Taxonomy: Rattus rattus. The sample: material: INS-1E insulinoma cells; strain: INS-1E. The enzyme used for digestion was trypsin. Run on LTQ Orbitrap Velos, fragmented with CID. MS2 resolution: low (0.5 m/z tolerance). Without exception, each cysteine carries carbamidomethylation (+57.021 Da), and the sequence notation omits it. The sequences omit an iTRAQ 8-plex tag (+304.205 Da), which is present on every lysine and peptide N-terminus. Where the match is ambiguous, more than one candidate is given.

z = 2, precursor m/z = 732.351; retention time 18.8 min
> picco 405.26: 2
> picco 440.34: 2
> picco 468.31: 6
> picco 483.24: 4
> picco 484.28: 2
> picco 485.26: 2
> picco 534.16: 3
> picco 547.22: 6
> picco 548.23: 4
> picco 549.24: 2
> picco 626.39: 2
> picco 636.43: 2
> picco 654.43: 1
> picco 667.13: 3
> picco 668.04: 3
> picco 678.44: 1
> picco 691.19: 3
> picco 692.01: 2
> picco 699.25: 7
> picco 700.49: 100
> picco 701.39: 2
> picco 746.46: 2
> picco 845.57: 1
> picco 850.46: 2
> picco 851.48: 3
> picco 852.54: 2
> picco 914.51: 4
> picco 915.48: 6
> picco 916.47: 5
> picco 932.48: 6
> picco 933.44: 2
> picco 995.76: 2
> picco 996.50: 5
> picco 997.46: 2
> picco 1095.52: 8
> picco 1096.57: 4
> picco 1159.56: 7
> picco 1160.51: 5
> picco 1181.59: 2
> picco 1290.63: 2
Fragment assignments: 405.26 y3+ +TER | 534.16 y4+ +E | 996.50 y8+ | 468.31 b1+ +Y | 654.43 b3+ +SV | 636.43 b3-H2O+ | 440.34 a1+ | 626.39 a3+ | 997.46 y8+ isotope
Top candidate: YSVM(+15.99)EETER
Estimated confidence: 90%
Chemical formula: C54[13C]7H98N15[15N]O23S
Calculated monoisotopic mass: 1462.6917 Da
Intensity explained: 10%
Cleavages seen: 4 of 8
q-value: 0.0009
Protein match: RCG49451 (Pcdhb17, A6J374)
Location: 33-41
Residues the ladder does not order: S2-V3, M4-E5, T7-R9